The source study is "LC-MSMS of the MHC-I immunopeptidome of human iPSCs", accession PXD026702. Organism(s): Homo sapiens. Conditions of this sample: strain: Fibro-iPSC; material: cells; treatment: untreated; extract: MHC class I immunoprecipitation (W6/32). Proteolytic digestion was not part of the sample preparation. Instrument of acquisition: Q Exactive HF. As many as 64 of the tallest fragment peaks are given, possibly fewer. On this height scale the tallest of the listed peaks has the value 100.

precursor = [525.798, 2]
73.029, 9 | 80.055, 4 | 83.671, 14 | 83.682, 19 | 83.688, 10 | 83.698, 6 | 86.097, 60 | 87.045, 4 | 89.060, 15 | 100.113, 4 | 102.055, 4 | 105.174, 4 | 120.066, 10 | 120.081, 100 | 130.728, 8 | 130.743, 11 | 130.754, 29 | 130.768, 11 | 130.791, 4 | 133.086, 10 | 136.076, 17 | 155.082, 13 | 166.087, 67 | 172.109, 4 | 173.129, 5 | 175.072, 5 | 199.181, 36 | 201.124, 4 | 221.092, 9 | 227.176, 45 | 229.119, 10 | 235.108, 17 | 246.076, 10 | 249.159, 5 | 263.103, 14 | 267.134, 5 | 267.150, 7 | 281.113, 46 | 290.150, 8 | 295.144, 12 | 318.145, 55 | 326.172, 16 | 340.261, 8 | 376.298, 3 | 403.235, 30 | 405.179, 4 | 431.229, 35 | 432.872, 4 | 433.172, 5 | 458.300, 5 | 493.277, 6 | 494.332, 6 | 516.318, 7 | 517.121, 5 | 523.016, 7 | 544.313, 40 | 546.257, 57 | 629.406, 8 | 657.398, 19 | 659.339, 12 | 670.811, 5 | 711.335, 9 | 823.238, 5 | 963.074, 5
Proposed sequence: LILPGYIDF
Confidence: firm, 99%
PTMs: none
Molecular formula: C53H79N9O13
Theoretical neutral mass: 1049.5797 Da
Cleavages seen: 6 of 8
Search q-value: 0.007
Source protein: Inosine-5'-monophosphate dehydrogenase 2 (IMPDH2, P12268)
Residues: 36-44
Species: Homo sapiens
Observed mass: 1049.581 Da
Marked peaks:
120.08	immonium F
166.09	y1
86.10	immonium L/I
546.26	int PGYID
318.15	int PGY
281.11	y2
227.18	b2
199.18	a2
431.23	int LPGY
657.40	b6
136.08	immonium Y
263.10	y2-H2O
155.08	int PG
229.12	int ID
221.09	int GY
711.34	y6
629.41	a6
340.26	b3
494.33	b5
201.12	int ID-CO